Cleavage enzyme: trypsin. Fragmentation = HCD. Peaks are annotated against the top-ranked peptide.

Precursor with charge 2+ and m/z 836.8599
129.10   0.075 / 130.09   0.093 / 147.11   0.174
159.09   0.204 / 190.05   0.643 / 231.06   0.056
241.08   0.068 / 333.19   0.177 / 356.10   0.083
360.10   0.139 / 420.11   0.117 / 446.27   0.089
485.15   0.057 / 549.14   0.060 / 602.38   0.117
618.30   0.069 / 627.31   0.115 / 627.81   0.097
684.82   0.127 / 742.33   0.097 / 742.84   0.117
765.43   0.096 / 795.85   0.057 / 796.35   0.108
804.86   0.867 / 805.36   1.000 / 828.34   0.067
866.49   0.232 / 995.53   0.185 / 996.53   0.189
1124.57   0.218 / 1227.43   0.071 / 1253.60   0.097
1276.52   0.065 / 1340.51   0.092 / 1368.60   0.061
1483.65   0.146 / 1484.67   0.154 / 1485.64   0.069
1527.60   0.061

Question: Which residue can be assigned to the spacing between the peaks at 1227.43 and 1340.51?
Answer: With a residue mass of 113.08, leucine or isoleucine (L/I) matches the gap of 113.08.

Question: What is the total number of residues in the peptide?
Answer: 12 residues in total.

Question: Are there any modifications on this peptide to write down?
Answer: Yes, the peptide carries acetylation on the N-terminus and oxidation on M1.

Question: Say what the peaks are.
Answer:
147.11: y1 +K
333.19: y2 +W
446.27: y3 +L
602.38: y4 +R
765.43: y5 +Y
866.49: y6 +T
995.53: y7 +E
1124.57: y8 +E
1253.60: y9 +E
627.31: y9++
684.82: y10++ +D
1483.65: y11 +D
742.33: y11++
190.05: b1 +[Acetyl]-M[Oxidation]
420.11: b3 +DD
1227.43: b9
1340.51: b10 +L
129.10: y1-H2O
130.09: y1-NH3
618.30: y9-H2O++
241.08: b2-CH4SO
485.15: b4-CH4SO
804.86: parent-CH4SO++
828.34: parent-NH3++
231.06: int. DD
360.10: int. DDE
159.09: W immonium
805.36: parent-CH4SO++ isotope
996.53: y7 isotope

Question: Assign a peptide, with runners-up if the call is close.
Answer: [Acetyl]-M[Oxidation]DDEEETYRLWK
Match confidence: 0.99